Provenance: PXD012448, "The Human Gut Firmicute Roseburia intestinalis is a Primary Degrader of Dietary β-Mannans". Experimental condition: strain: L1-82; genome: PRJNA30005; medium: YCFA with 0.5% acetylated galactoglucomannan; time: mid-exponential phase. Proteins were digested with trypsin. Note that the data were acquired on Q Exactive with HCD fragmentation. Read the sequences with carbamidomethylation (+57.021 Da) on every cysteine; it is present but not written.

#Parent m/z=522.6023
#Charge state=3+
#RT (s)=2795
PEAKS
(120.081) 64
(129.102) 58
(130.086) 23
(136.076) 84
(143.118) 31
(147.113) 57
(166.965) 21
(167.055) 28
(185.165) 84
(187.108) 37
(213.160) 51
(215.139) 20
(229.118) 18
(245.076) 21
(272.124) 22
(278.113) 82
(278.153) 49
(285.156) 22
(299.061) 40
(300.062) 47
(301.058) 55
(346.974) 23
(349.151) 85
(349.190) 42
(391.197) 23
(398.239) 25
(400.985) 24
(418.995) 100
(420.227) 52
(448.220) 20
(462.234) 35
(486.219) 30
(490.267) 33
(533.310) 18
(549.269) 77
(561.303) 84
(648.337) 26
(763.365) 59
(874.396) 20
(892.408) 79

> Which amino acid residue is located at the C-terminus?
Lysine, K.

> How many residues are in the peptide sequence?
It has 14 residues.

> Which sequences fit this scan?
VIYNAIEDVEAAMK - 0.99

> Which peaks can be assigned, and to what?
int(YNA) (349.151), a2 (185.165), b5 (561.303), Imm-Y (136.076), int(YN) (278.113), y8 (892.408), y5 (549.269), y7 (763.365), y1-H2O (129.102), y1 (147.113), y4 (420.227), b2 (213.160), y2 (278.153), y3 (349.190), int(IYNA) (462.234), b4 (490.267), y6 (648.337), y1-NH3 (130.086), int(IYN) (391.197), int(EAA) (272.124), int(ED) (245.076), y8-H2O (874.396), a5 (533.310), int(VE) (229.118)

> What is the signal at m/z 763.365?
m/z 763.365 = y7; the last 7 residues (DVEAAMK), charge 1+.